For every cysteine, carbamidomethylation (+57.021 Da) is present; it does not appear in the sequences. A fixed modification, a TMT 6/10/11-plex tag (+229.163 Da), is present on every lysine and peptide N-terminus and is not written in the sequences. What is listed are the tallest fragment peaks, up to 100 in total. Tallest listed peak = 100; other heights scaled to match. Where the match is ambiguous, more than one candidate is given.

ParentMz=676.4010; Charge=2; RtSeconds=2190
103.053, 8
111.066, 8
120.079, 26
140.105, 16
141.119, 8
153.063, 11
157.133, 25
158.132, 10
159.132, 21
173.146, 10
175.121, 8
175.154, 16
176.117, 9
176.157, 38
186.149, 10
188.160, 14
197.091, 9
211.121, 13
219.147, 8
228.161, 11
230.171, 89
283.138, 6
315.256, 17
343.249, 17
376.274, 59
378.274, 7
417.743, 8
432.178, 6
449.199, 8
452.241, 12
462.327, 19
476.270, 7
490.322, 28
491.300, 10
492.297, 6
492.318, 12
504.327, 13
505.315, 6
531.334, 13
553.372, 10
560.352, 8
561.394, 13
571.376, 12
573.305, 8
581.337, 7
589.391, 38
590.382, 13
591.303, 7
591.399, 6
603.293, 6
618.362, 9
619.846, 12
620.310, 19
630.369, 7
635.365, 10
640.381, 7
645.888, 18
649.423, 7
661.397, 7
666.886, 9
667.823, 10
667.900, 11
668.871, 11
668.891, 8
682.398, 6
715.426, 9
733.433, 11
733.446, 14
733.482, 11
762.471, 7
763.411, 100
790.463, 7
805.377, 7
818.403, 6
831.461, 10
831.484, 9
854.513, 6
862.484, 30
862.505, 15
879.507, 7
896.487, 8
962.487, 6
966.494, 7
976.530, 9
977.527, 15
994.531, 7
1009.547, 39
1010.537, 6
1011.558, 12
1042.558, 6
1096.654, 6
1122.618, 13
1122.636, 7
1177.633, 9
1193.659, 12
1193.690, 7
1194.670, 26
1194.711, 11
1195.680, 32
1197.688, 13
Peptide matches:
  LFVSGGADK	confident
Formula: C56[13C]8H104N12[15N]2O17
Theoretical neutral mass: 1350.7913 Da
Intensity explained: 39%
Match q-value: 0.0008
Fragment ions: y6 = 763.41, cleaved tag = 230.17, y1 = 376.27, y8 = 1009.55, b3 = 589.39, y7 = 862.48, b2 = 490.32, imm. F = 120.08, a2 = 462.33, a1 = 315.26, b1 = 343.25, b5 = 733.45, a3 = 561.39, b3-H2O = 571.38, y2 = 491.30, b8 = 976.53, b5-H2O = 715.43, a6 = 762.47, b6 = 790.46

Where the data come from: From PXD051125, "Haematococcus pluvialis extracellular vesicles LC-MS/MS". Sample details: organism: Haematococcus pluvialis; material: extracellular vesicles from culture medium; treatment: high light (350 µmol/m2/s) and sodium acetate (45 mM) stress; extract: exosome protein extraction kit, tryptic peptides; method: TMT labelling, HPLC fractionation, LC-MS/MS. Digestion of the proteins employed trypsin.